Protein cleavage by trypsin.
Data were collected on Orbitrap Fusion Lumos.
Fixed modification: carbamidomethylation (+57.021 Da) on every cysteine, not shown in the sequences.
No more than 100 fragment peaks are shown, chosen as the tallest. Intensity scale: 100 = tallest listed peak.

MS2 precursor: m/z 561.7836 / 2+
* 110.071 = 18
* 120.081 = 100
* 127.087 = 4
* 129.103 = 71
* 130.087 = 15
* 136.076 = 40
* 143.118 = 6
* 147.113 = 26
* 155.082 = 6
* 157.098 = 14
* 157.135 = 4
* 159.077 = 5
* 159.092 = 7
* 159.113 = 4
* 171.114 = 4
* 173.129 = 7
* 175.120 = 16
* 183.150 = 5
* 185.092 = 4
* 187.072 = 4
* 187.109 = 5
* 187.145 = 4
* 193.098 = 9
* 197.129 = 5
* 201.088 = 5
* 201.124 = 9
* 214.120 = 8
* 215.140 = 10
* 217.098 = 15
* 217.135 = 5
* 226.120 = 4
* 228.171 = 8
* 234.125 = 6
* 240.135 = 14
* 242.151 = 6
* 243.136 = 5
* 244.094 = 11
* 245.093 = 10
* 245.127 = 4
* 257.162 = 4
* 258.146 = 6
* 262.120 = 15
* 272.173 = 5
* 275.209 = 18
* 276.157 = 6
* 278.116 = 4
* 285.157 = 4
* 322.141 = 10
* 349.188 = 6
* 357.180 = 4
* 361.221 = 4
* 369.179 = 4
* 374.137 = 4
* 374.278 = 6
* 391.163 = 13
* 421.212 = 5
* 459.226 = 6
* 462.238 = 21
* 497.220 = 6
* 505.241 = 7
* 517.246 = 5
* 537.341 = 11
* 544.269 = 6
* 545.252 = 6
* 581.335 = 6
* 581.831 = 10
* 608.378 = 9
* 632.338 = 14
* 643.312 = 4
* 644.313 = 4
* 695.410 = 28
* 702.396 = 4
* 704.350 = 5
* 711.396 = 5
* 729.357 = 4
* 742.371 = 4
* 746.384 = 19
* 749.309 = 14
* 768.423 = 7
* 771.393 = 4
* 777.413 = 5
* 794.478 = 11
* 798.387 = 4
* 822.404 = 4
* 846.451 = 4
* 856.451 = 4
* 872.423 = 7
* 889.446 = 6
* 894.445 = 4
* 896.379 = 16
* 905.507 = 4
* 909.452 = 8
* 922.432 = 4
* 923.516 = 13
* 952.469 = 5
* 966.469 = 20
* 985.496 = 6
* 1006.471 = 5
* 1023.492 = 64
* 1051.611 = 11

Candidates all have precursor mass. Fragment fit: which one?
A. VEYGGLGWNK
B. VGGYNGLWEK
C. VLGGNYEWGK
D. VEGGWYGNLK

B, sequence VGGYNGLWEK. Looking at matched b and y ions, we get 3 for A, 10 for B, 2 for C and 3 for D.

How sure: 99%
Matched peaks:
y1 147.113
y2 276.157
y3 462.238
y5 632.338
y6 746.384
y7 909.452
y8 966.469
y9 1023.492
b2 157.098
b3 214.120
y1-17 130.087
y2-18 258.146
y6-17 729.357
y9-17 1006.471
b7-18 643.312
b7-17 644.313
a2 129.103
int GGY 278.116
int NGL 285.157
immonium Y 136.076
immonium W 159.092